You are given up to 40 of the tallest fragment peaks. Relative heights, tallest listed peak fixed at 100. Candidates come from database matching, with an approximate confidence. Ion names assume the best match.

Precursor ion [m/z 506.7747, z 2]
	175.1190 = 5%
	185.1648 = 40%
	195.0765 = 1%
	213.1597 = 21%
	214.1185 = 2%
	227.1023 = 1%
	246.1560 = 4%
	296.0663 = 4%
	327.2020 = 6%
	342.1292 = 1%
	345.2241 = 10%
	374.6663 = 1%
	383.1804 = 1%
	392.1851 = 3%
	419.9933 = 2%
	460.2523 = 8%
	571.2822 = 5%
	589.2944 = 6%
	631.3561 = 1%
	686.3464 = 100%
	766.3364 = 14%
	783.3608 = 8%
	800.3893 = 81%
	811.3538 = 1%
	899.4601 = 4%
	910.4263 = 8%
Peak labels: 175.1190 (y1 +R) | 246.1560 (y2 +A) | 345.2241 (y3 +V) | 460.2523 (y4 +D) | 589.2944 (y5 +E) | 686.3464 (y6 +P) | 800.3893 (y7 +N) | 899.4601 (y8 +V) | 213.1597 (b2 +LV) | 327.2020 (b3 +N) | 571.2822 (y5-H2O) | 783.3608 (y7-NH3) | 392.1851 (y7-NH3++) | 185.1648 (a2) | 214.1185 (int(VN)) | 227.1023 (int(PE)) | 342.1292 (int(PED))
Candidates, best first:
1. LVNPEDVAR | near certain
PTMs: none
Calculated monoisotopic mass: 1011.5349 Da
Mass error: -0.1 ppm
Explained intensity: 90%
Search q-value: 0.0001
Source protein: Heat shock 70 kDa protein 14 (Hspa14, Q99M31)
Residues: 110-118
Protein's organism: Mus musculus
Residues whose order the peaks leave open: none

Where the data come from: Sample source (organism): Mus musculus. Sample details: material: RNA pull-down eluate from differentiated neuronal cell lysate; extract: desthiobiotinylated RNA affinity purification. Digested with trypsin. Spectra were acquired on Q Exactive HF. Fragment peaks have been charge-reduced to 1+ wherever their charge could be determined.